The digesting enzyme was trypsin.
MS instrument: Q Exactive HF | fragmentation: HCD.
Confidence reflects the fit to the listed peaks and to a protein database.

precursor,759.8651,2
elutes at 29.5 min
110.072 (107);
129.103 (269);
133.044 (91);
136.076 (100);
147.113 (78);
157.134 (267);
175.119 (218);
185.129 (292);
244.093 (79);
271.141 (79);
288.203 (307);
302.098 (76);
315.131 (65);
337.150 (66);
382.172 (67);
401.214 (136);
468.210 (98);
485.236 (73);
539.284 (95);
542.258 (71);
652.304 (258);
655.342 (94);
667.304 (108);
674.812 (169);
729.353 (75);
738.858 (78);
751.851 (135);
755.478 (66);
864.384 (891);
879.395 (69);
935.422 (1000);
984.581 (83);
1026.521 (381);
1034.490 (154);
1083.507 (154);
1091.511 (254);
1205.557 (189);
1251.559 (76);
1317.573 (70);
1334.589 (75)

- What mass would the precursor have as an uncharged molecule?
  The m/z less the proton mass (1.00728), all multiplied by 2, is 1517.716 Da.

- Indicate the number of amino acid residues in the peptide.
  Residue count: 14.

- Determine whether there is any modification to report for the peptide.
  No modifications to list.

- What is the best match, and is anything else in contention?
  ALENGVAPDNAYER
Confidence in the match: 99%

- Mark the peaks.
  136.076 -> immonium Y | 157.134 -> a2 | 175.119 -> y1 | 185.129 -> b2 | 244.093 -> int. EN | 271.141 -> int. NGV | 468.210 -> y8^2 | 485.236 -> b5 | 652.304 -> y5 | 655.342 -> b7 | 864.384 -> y7 | 935.422 -> y8 | 1034.490 -> y9 | 1091.511 -> y10 | 1205.557 -> y11 | 1317.573 -> y12-NH3 | 1334.589 -> y12

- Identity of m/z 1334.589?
  m/z 1334.589: y12, the last 12 residues (ENGVAPDNAYER), charge 1+.

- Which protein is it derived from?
  Hematopoietic prostaglandin D synthase-like isoform X1 (LOC116306881, A0A6P8J0A8, Actinia tenebrosa), residues 75 to 88.

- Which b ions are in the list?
  b2, b5 and b7.